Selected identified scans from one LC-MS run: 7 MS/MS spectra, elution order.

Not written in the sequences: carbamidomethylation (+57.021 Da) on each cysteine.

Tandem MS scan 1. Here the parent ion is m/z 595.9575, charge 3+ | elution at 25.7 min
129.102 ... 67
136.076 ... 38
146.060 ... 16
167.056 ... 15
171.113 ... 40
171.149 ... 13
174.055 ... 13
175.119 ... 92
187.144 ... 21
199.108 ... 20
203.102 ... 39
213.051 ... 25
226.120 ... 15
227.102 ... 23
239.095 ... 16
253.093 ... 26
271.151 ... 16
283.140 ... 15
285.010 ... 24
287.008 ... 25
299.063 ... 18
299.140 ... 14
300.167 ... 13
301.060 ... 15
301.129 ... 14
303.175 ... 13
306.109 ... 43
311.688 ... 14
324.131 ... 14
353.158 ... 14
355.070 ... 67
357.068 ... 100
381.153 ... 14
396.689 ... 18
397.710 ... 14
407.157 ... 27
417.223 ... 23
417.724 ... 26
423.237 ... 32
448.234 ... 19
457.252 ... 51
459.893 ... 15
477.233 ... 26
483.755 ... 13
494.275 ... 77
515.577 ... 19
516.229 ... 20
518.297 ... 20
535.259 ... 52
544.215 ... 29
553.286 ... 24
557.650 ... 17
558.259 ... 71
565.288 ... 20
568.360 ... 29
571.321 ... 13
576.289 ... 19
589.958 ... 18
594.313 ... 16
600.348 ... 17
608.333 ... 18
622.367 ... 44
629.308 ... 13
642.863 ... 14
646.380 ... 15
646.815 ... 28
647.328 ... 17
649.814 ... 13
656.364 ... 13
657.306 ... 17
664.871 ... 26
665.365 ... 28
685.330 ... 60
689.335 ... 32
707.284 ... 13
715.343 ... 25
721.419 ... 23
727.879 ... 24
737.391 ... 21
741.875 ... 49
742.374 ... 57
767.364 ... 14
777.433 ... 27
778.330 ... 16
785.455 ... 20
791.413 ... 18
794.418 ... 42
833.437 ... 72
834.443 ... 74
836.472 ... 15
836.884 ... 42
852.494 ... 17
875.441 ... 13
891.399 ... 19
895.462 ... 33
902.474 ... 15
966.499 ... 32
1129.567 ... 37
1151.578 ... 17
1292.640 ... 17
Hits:
1. LGADHYYATGDKATFR	firm
Fragment annotation: 175.12 -> y1; 423.24 -> y3; 494.28 -> y4; 622.37 -> y5; 311.69 -> y5++; 737.39 -> y6; 794.42 -> y7; 397.71 -> y7++; 895.46 -> y8; 448.23 -> y8++; 966.50 -> y9; 483.76 -> y9++; 1129.57 -> y10; 565.29 -> y10++; 1292.64 -> y11; 646.82 -> y11++; 715.34 -> y12++; 515.58 -> y13+++; 836.88 -> y15++; 558.26 -> y15+++; 171.11 -> b2; 657.31 -> b6; 891.40 -> b8; 303.18 -> y5-NH3++; 516.23 -> b10-H2O++; 629.31 -> a6; 589.96 -> prec-H2O+++; 324.13 -> ADH internal; 381.15 -> GADH internal; 136.08 -> Imm-Y

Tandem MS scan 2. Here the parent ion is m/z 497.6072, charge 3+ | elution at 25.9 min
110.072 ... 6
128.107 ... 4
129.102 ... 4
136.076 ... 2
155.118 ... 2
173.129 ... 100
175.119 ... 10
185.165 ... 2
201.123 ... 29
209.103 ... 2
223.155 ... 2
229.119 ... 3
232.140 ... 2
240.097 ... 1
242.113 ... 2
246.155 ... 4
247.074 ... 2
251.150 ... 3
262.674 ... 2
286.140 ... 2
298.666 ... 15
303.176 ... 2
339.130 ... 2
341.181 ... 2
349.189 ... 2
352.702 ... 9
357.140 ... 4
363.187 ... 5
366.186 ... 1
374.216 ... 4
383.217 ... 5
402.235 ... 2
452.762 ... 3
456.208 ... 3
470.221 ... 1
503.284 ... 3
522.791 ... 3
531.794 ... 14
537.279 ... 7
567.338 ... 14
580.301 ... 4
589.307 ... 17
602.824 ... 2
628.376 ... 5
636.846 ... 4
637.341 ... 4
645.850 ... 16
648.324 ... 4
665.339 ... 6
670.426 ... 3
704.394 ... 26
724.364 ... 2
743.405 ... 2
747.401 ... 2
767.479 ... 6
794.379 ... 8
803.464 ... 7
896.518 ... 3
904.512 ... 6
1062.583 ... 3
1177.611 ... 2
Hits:
1. TVIDGTTVHALHAR	firm
Fragment annotation: 175.12 -> y1; 246.16 -> y2; 383.22 -> y3; 567.34 -> y5; 704.39 -> y6; 352.70 -> y6++; 803.46 -> y7; 402.24 -> y7++; 904.51 -> y8; 452.76 -> y8++; 503.28 -> y9++; 1062.58 -> y10; 531.79 -> y10++; 1177.61 -> y11; 589.31 -> y11++; 645.85 -> y12++; 201.12 -> b2; 366.19 -> y3-NH3; 522.79 -> y10-H2O++; 580.30 -> y11-H2O++; 636.85 -> y12-H2O++; 637.34 -> y12-NH3++; 173.13 -> a2; 209.10 -> HA internal; 223.16 -> LH-CO internal; 229.12 -> ID internal; 251.15 -> LH internal; 286.14 -> IDG internal; 110.07 -> Imm-H

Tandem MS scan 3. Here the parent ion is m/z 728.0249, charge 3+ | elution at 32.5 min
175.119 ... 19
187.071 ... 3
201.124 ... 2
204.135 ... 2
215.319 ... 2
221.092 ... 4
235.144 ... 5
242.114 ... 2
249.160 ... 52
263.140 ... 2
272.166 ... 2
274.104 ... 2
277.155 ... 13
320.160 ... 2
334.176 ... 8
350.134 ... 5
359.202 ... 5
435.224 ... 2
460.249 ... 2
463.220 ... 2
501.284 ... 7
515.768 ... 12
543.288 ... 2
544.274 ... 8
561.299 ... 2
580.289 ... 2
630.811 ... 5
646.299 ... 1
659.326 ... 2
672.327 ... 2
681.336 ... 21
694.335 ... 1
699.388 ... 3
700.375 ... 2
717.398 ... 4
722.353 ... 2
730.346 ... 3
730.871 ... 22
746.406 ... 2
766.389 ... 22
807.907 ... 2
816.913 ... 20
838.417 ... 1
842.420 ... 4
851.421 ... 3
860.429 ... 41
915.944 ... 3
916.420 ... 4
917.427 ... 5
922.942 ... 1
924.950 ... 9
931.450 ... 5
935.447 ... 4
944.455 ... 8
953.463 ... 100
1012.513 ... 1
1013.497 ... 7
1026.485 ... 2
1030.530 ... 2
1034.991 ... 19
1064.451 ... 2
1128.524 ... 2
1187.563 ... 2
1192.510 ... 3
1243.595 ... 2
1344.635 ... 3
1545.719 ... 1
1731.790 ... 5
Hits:
1. LYGESTAVTTEPTDRTGLDR	firm
Fragment annotation: 175.12 -> y1; 460.25 -> y4; 561.30 -> y5; 717.40 -> y6; 359.20 -> y6++; 1030.53 -> y9; 515.77 -> y9++; 580.29 -> y10++; 630.81 -> y11++; 681.34 -> y12++; 730.87 -> y13++; 766.39 -> y14++; 816.91 -> y15++; 860.43 -> y16++; 924.95 -> y17++; 953.46 -> y18++; 1034.99 -> y19++; 277.16 -> b2; 334.18 -> b3; 463.22 -> b4; 543.29 -> y5-H2O; 544.27 -> y5-NH3; 699.39 -> y6-H2O; 700.38 -> y6-NH3; 1012.51 -> y9-H2O; 1013.50 -> y9-NH3; 1243.60 -> y11-NH3; 1344.64 -> y12-NH3; 672.33 -> y12-H2O++; 807.91 -> y15-H2O++; 851.42 -> y16-H2O++; 915.94 -> y17-H2O++; 944.46 -> y18-H2O++; 1026.49 -> y19-NH3++; 249.16 -> a2; 435.22 -> a4; 722.35 -> prec-NH3+++; 187.07 -> GE internal; 201.12 -> VT internal; 221.09 -> YG internal; 274.10 -> GES internal; 350.13 -> YGE internal

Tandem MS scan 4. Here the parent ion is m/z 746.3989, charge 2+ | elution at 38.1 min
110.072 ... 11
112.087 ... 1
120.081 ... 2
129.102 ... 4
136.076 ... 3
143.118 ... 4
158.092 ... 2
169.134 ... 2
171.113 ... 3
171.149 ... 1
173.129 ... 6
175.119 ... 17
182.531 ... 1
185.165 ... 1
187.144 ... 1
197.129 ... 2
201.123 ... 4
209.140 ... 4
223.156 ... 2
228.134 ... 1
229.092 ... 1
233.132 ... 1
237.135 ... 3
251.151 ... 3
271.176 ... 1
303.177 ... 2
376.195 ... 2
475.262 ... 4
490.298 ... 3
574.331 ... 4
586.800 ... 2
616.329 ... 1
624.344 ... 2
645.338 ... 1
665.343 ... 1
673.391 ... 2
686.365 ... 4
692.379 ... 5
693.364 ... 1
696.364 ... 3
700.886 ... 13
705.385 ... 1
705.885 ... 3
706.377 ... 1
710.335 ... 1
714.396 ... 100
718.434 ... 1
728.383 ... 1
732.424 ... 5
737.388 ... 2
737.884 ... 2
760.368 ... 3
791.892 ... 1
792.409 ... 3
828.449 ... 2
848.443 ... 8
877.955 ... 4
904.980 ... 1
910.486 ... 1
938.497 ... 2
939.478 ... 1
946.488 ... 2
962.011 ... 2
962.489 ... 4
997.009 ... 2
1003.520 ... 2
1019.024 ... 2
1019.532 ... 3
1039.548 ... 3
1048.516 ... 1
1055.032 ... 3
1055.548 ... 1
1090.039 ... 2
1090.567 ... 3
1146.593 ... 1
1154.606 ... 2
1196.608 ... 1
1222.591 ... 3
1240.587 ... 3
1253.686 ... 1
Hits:
1. M[Oxidation]ILRDDIETTLR	good
Fragment annotation: 175.12 -> y1; 490.30 -> y4; 732.42 -> y6; 962.49 -> y8; 616.33 -> y10++; 645.34 -> b5; 760.37 -> b6; 158.09 -> y1-NH3; 271.18 -> y2-NH3; 197.13 -> b2-CH4SO; 696.36 -> b6-CH4SO; 938.50 -> b8-CH4SO; 233.13 -> a2; 714.40 -> prec-CH4SO++; 737.39 -> prec-H2O++; 737.88 -> prec-NH3++; 112.09 -> Imm-R-NH3

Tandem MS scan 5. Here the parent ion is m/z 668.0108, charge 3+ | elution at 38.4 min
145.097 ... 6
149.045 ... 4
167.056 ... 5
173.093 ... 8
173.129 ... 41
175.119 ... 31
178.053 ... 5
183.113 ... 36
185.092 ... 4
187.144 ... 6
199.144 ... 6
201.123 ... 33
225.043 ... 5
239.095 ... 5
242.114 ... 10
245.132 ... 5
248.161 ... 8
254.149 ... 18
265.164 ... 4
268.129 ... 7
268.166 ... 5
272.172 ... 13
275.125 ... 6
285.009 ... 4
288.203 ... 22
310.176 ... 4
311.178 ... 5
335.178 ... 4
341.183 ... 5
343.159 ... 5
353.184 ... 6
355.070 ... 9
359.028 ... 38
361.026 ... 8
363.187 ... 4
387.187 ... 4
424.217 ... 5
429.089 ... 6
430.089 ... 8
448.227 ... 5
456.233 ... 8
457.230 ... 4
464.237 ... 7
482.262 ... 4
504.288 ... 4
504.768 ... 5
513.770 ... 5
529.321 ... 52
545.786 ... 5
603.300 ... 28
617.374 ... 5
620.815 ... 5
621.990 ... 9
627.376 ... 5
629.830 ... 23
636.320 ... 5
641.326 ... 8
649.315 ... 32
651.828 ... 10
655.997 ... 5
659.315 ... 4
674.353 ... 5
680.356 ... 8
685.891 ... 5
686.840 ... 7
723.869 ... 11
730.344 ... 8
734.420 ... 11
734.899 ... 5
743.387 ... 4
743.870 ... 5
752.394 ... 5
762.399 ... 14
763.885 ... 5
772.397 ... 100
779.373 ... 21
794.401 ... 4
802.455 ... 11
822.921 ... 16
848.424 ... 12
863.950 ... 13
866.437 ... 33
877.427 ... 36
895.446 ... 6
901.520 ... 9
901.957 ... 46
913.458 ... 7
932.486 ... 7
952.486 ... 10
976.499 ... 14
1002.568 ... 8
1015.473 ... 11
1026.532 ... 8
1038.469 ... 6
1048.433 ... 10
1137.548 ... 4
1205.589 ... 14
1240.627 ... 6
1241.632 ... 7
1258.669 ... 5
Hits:
1. SKHPNFTTLVDIGQTDTK	good
Fragment annotation: 248.16 -> y2; 363.19 -> y3; 464.24 -> y4; 649.32 -> y6; 762.40 -> y7; 877.43 -> y8; 976.50 -> y9; 913.46 -> b8; 457.23 -> b8++; 1026.53 -> b9; 513.77 -> b9++; 1240.63 -> b11; 620.82 -> b11++; 173.09 -> y3-H2O++; 335.18 -> b3-H2O; 794.40 -> b7-H2O; 895.45 -> b8-H2O; 448.23 -> b8-H2O++; 504.77 -> b9-H2O++; 1241.63 -> b11 iso1

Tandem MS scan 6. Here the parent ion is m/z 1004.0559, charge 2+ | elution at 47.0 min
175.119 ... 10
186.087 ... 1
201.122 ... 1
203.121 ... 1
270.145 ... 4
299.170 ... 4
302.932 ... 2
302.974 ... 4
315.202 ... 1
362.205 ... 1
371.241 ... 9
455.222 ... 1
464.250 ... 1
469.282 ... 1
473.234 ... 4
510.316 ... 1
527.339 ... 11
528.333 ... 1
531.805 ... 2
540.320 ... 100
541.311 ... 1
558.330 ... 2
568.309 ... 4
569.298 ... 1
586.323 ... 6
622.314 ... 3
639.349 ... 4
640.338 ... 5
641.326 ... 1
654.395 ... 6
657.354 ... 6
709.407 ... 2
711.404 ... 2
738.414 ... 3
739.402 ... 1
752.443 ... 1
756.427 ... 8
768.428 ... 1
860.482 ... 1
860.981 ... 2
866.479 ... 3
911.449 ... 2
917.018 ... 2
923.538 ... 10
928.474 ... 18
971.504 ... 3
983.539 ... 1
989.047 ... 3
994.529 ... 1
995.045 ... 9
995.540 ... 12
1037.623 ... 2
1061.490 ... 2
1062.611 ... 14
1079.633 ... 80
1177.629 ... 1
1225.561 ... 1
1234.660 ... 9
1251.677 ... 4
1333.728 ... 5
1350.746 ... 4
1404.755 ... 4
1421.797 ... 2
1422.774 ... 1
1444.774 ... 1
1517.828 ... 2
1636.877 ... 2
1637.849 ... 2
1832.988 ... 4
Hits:
1. SSLGQLAVGDPVNLERPVR	firm
Fragment annotation: 175.12 -> y1; 371.24 -> y3; 527.34 -> y4; 1079.63 -> y9; 540.32 -> y9++; 1251.68 -> y11; 1350.75 -> y12; 1421.80 -> y13; 711.40 -> y13++; 860.48 -> y16++; 917.02 -> y17++; 473.23 -> b5; 586.32 -> b6; 657.35 -> b7; 756.43 -> b8; 928.47 -> b10; 1636.88 -> b16; 1832.99 -> b18; 510.32 -> y4-NH3; 752.44 -> y6-NH3; 866.48 -> y7-NH3; 1062.61 -> y9-NH3; 531.81 -> y9-NH3++; 1177.63 -> y10-NH3; 1234.66 -> y11-NH3; 1404.76 -> y13-NH3; 1517.83 -> y14-NH3; 270.15 -> b3-H2O; 455.22 -> b5-H2O; 568.31 -> b6-H2O; 569.30 -> b6-NH3; 639.35 -> b7-H2O; 640.34 -> b7-NH3; 738.41 -> b8-H2O; 739.40 -> b8-NH3; 911.45 -> b10-NH3; 1333.73 -> b14-H2O; 995.05 -> prec-H2O++; 995.54 -> prec-NH3++; 186.09 -> GQ internal; 201.12 -> SL internal; 299.17 -> LGQ internal; 860.98 -> y16++ iso1

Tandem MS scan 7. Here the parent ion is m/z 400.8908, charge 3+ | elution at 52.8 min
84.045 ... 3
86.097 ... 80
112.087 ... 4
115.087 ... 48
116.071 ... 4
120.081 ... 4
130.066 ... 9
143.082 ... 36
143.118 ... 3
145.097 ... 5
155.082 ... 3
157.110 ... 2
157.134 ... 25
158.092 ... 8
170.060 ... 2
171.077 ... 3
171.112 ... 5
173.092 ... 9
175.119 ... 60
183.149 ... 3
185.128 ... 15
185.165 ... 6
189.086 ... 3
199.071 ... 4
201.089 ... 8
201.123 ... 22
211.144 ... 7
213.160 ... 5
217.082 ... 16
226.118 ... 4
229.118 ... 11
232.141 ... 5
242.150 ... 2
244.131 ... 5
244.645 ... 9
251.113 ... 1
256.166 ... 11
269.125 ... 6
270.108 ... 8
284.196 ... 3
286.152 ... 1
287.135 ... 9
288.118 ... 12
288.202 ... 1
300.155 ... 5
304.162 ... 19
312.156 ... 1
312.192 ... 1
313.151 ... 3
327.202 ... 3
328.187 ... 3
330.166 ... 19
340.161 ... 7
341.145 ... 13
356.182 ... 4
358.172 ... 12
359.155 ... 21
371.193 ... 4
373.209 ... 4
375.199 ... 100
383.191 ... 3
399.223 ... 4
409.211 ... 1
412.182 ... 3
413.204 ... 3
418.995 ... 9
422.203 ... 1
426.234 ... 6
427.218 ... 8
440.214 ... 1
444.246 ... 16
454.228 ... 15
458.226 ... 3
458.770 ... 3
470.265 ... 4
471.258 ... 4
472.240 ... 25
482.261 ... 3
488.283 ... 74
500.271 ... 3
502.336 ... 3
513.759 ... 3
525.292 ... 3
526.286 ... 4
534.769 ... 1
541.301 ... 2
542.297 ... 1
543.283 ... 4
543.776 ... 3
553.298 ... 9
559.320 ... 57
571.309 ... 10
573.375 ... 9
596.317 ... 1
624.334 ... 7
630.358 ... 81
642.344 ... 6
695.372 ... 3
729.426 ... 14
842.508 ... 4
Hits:
1. AATDLVAALAER	firm
Fragment annotation: 175.12 -> y1; 304.16 -> y2; 375.20 -> y3; 488.28 -> y4; 244.65 -> y4++; 559.32 -> y5; 630.36 -> y6; 729.43 -> y7; 842.51 -> y8; 143.08 -> b2; 244.13 -> b3; 359.16 -> b4; 472.24 -> b5; 571.31 -> b6; 642.34 -> b7; 157.11 -> y1-H2O; 158.09 -> y1-NH3; 286.15 -> y2-H2O; 287.14 -> y2-NH3; 358.17 -> y3-NH3; 471.26 -> y4-NH3; 542.30 -> y5-NH3; 226.12 -> b3-H2O; 341.15 -> b4-H2O; 454.23 -> b5-H2O; 553.30 -> b6-H2O; 624.33 -> b7-H2O; 695.37 -> b8-H2O; 115.09 -> a2; 444.25 -> a5; 143.12 -> VA-CO internal; 145.10 -> AT-CO internal; 155.08 -> AT-H2O internal; 157.13 -> AL-CO internal; 171.11 -> VA internal; 173.09 -> AT internal; 185.13 -> AL internal; 185.17 -> LV-CO internal; 189.09 -> TD-CO internal; 199.07 -> TD-H2O internal; 201.09 -> AE internal; 201.12 -> DL-CO internal; 213.16 -> LV internal; 217.08 -> TD internal; 229.12 -> DL internal; 242.15 -> VAA internal; 256.17 -> AAL internal; 270.11 -> ATD-H2O internal; 284.20 -> LVA internal; 288.12 -> ATD internal; 312.16 -> TDL-H2O internal; 327.20 -> AALA internal; 328.19 -> DLV internal; 330.17 -> TDL internal; 399.22 -> DLVA internal; 84.05 -> Imm-E-H2O; 86.10 -> Imm-L/I; 112.09 -> Imm-R-NH3

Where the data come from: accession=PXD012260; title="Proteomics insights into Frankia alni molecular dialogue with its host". The sample was obtained from Frankia alni ACN14a. Experimental condition: strain: ACN14a. Proteins were digested with trypsin. The experiment used Q Exactive as its mass spectrometer.